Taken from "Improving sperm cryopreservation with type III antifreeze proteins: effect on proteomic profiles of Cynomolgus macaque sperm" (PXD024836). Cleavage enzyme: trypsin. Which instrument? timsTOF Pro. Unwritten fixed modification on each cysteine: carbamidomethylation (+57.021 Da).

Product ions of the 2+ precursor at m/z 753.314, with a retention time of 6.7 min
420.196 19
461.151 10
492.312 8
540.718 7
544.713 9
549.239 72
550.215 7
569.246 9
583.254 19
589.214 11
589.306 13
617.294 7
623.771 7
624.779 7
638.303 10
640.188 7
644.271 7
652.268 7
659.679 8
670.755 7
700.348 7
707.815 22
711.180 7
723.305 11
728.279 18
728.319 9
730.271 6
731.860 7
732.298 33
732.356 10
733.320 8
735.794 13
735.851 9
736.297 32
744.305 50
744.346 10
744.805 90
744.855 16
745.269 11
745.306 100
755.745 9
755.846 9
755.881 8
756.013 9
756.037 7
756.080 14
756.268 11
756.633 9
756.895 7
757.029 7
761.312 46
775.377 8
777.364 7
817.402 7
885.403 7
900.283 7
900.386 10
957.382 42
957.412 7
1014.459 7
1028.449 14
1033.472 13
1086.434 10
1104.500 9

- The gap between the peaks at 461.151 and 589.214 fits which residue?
  Delta = 128.063; match: glutamine (Q) (residue mass 128.059).

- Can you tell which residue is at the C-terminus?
  R = arginine.

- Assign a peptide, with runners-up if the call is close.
  - CYHQRPDENMR 99%

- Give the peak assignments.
  y_3 = 420.196; b_3 = 461.151; y_4 = 549.239; y_9-NH3(2+) = 583.254; b_4 = 589.214; b_5-NH3 = 728.279; p-H2O(2+) = 744.305; p-NH3(2+) = 744.805; b_5 = 745.306; y_6 = 761.312; y_7-NH3 = 900.386; b_7 = 957.412; y_8-NH3 = 1028.449; b_8 = 1086.434

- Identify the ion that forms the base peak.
  The identity of the m/z 745.306 peak is b_5: the first 5 residues (CYHQR), charge 1+.